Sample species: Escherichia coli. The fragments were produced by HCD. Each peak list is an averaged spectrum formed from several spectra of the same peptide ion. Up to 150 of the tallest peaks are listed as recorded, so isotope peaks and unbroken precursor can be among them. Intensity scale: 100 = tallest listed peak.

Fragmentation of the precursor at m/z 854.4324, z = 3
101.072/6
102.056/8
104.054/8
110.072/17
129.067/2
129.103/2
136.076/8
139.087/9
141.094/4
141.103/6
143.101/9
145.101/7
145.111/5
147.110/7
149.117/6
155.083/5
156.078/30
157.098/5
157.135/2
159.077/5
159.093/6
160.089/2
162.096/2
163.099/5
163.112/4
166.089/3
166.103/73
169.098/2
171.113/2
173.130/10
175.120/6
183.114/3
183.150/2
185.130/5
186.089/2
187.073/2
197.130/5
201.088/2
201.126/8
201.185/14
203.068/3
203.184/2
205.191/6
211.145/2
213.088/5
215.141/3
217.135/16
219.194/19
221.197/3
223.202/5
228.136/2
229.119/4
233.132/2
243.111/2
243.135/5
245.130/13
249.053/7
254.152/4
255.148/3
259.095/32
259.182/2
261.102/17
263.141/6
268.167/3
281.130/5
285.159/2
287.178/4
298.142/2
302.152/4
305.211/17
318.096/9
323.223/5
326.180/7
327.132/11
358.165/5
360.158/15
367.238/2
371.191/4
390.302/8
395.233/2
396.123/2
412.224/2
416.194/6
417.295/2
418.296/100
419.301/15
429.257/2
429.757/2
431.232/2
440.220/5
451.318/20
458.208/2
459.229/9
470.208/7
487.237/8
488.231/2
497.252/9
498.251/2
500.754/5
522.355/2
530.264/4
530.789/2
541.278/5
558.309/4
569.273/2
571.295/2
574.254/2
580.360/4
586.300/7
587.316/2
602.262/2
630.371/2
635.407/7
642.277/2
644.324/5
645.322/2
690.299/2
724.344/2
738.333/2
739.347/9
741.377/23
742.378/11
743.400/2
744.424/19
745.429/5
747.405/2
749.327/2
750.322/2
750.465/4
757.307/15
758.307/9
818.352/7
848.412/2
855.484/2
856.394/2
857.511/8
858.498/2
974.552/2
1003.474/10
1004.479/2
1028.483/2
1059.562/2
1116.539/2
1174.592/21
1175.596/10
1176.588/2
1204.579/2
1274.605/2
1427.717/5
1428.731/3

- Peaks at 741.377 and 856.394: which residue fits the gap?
  The residue mass of aspartate (D) is 115.027, which matches the gap of 115.017.

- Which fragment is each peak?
  y1 at 156.078, y2 at 255.148, y3 at 326.180, y4 at 440.220, y5 at 497.252, y6 at 644.324, y7 at 741.377, y7 2+ at 371.191, y8 at 856.394, y9 at 1003.474, y10 at 1116.539, y12 at 1274.605, b1 at 418.296, b3 at 630.371, b4 at 744.424, b5 at 857.511, b7 at 1059.562, b8 at 1174.592, y7-NH3 at 724.344, b11-H2O at 1427.717, a1 at 390.302, precursor-H2O 3+ at 848.412, internal GNA at 243.111, internal NAV at 285.159, internal PFG at 302.152, internal SDD at 318.096, internal PDN at 327.132, internal FDP at 360.158, internal PFGN at 416.194, internal PFGNA at 487.237, internal PFGNAV at 586.300, internal PDNISD at 642.277, imm(H) at 110.072, tag ion at 305.211, b1 M+1 at 419.301, y5 M+1 at 498.251, y6 M+1 at 645.322, y7 M+1 at 742.378, b4 M+1 at 745.429, y9 M+1 at 1004.479, b8 M+1 at 1175.596, b8 M+2 at 1176.588, b11-H2O M+1 at 1428.731

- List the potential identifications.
  [+304.2054]-IPDNISDDLASIFDPFGNAVH
Confidence: high

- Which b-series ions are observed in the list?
  b1, b3, b4, b5, b7 and b8.

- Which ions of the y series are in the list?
  y1, y2, y3, y4, y5, y6, y7, y8, y9, y10 and y12.

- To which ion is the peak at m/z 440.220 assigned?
  m/z 440.220 is labelled y4, which refers to the last 4 residues (NAVH), charge 1+.